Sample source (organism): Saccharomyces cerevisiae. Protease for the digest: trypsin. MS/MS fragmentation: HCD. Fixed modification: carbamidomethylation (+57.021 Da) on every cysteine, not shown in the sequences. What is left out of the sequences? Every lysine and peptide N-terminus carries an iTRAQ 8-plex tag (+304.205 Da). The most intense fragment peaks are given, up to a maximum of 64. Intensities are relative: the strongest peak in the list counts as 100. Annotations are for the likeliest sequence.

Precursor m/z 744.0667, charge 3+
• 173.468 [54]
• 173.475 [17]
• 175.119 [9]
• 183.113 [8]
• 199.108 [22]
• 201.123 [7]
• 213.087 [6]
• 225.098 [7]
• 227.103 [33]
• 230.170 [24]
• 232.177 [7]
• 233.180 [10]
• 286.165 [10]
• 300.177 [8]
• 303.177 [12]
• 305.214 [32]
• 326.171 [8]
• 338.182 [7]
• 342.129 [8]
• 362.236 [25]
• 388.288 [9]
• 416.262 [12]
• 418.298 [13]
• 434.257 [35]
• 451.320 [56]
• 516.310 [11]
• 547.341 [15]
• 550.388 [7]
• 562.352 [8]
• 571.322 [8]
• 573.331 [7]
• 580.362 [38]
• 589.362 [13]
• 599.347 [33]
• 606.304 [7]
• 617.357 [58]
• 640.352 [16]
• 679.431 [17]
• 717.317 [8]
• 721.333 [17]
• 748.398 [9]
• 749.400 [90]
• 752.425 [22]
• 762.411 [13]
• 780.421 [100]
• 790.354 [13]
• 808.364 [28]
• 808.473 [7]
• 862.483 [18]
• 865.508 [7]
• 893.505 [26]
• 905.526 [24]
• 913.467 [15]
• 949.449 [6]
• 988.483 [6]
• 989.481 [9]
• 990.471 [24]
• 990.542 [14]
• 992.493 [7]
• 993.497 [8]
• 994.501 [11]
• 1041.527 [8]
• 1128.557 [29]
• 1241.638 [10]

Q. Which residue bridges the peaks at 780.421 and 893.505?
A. Gap: 113.084 | Match: leucine or isoleucine (L/I) | Residue mass: 113.084

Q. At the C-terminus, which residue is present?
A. K = lysine.

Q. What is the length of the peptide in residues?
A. Length: 15 residues.

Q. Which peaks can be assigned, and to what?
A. 451.320: y1; 580.362: y2; 679.431: y3; 808.473: y4; 905.526: y5; 362.236: b1; 516.310: b3; 617.357: b4; 780.421: b5; 893.505: b6; 562.352: y2-18; 599.347: b4-18; 762.411: b5-18; 589.362: a4; 752.425: a5; 865.508: a6; 326.171: int. PEV; 342.129: int. DPE; 305.214: intact tag

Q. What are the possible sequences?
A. GPGTYIVSMDPEVEK
Assignment confidence: 99%

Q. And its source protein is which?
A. RNA polymerase-associated protein LEO1 (LEO1, P38439), residues 317 to 331.

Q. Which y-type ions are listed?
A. y1, y2, y3, y4 and y5.